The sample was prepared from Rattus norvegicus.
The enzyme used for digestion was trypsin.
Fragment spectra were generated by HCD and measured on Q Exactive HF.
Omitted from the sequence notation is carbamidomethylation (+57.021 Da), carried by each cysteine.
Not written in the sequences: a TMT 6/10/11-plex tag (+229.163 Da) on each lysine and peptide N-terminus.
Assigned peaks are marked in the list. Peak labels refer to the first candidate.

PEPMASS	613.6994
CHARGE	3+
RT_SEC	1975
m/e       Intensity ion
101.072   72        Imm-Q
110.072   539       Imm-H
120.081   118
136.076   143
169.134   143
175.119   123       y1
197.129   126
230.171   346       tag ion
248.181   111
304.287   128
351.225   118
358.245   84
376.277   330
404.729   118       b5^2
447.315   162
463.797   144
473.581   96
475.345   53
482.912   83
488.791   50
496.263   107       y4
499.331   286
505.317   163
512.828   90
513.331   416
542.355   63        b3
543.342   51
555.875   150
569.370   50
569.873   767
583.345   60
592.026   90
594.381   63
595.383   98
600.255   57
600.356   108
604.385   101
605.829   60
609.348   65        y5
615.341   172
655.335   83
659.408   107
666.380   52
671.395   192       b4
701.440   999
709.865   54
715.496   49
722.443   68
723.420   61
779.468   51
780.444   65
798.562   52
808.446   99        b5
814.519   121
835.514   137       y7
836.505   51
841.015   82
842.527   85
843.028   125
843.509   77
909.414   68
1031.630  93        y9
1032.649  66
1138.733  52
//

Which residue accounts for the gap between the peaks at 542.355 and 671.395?
Spacing 129.040 -> glutamate (E), residue mass 129.043.

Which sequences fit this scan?
AIQEHPVILLPSHR - confident
Likely interfering peptide: QKPNVLPVEK (3+), giving y1 376.277, y2 505.317, y3 604.385, y4 701.440, y5 814.519, b6 1138.733